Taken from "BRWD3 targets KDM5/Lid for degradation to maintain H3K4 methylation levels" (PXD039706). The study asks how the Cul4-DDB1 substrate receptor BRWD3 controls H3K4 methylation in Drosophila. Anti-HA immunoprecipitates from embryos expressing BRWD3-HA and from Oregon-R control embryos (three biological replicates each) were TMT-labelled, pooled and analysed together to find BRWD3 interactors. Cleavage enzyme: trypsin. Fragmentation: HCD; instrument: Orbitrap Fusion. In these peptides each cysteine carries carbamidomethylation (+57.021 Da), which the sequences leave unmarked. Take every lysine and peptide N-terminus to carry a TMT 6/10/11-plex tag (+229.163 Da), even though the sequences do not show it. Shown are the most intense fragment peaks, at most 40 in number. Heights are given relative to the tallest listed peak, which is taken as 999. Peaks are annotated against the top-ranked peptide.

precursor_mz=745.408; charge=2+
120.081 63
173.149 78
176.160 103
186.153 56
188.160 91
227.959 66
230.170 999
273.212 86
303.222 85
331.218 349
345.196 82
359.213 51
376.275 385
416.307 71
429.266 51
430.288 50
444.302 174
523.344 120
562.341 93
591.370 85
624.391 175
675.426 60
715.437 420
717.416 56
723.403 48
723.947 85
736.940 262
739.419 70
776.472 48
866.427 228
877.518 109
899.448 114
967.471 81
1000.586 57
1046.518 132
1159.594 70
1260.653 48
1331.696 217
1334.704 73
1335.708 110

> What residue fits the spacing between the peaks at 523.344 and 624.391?
The difference is 101.047, which corresponds to threonine (T), residue mass 101.048.

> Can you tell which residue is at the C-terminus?
K = lysine.

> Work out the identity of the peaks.
376.28: y1, 523.34: y2, 624.39: y3, 739.42: y4, 899.45: y5, 1046.52: y6, 1159.59: y7, 331.22: b1, 444.30: b2, 591.37: b3, 866.43: b5, 967.47: b6, 303.22: a1, 416.31: a2, 120.08: imm(F), 230.17: cleaved tag

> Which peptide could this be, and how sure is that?
TIFCDTFK
Match probability: 99%
Other contenders: none